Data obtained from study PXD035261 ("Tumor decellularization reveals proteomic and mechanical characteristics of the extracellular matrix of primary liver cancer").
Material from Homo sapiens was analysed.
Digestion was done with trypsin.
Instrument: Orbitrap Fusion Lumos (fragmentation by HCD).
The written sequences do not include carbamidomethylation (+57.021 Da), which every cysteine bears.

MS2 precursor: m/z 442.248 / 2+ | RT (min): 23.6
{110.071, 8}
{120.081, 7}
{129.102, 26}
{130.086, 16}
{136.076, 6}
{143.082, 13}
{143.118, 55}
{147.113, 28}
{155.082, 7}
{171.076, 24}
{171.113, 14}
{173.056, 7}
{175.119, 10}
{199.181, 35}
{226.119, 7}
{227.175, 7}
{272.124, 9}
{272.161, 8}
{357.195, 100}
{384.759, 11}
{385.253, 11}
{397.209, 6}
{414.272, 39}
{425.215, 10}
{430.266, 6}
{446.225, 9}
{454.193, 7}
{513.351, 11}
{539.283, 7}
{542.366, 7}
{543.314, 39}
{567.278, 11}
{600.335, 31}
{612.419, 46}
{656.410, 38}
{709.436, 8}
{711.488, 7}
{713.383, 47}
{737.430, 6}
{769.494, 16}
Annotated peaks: 147.113 [y1]; 430.266 [y4]; 543.314 [y5]; 272.161 [y5^2+]; 600.335 [y6]; 713.383 [y7]; 357.195 [y7^2+]; 171.113 [b2]; 567.278 [b6]; 129.102 [y1-H2O]; 130.086 [y1-NH3]; 143.118 [a2]; 539.283 [a6]; 143.082 [int P(+15.99)G-CO]; 171.076 [int P(+15.99)G]; 397.209 [int LP(+15.99)GP(+15.99)]; 454.193 [int P(+15.99)GP(+15.99)P(+15.99)G]
Sequences that fit:
  GLP(+15.99)GP(+15.99)P(+15.99)GIK | 0.85
PTMs: oxidation on P3, oxidation on P5 and oxidation on P6
Formula: C39H66N10O13
Explained intensity: 58%
Backbone bonds with an ion: 6 of 8
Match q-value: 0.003
Measured neutral mass: 882.481 Da